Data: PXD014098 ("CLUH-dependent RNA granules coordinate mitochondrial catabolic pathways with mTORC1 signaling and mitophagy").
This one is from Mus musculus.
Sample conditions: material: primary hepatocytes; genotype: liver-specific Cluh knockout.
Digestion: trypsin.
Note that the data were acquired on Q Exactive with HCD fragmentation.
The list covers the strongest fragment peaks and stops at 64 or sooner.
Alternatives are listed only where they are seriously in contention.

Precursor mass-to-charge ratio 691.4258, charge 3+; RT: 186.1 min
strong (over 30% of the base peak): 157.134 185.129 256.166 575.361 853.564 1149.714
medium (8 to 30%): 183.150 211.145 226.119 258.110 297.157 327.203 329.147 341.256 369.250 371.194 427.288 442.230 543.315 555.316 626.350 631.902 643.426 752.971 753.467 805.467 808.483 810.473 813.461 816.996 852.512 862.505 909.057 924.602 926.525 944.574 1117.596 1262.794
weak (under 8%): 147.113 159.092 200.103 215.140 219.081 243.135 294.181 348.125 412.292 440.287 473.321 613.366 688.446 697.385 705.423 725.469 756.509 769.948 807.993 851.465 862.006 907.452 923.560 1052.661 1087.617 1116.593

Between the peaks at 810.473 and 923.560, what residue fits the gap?
gap=113.087; residue=leucine or isoleucine (L/I); residue mass=113.084

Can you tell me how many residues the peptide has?
Number of residues: 20.

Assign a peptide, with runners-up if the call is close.
ALALAQEILPQAPIAVRLGK
Estimated confidence: high

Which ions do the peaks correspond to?
y1	147.113
y4	473.321
y6	643.426
y7	756.509
y8	853.564
y8++	427.288
y9	924.602
y10	1052.661
y11	1149.714
y11++	575.361
y12	1262.794
y12++	631.902
y13++	688.446
y14++	752.971
y15++	816.996
y16++	852.512
y17++	909.057
y18++	944.574
b2	185.129
b3	256.166
b4	369.250
b5	440.287
b7	697.385
b8	810.473
b9	923.560
y15-H2O++	807.993
y15-NH3++	808.483
a2	157.134
a4	341.256
a5	412.292
int(LP-CO)	183.150
int(AQ)	200.103
int(LP)	211.145
int(EI-CO)	215.140
int(PQ)	226.119
int(EI)	243.135
int(QE)	258.110
int(PQA)	297.157
int(AQE)	329.147
int(QEI)	371.194
int(LAQE)	442.230
y14++ isotope	753.467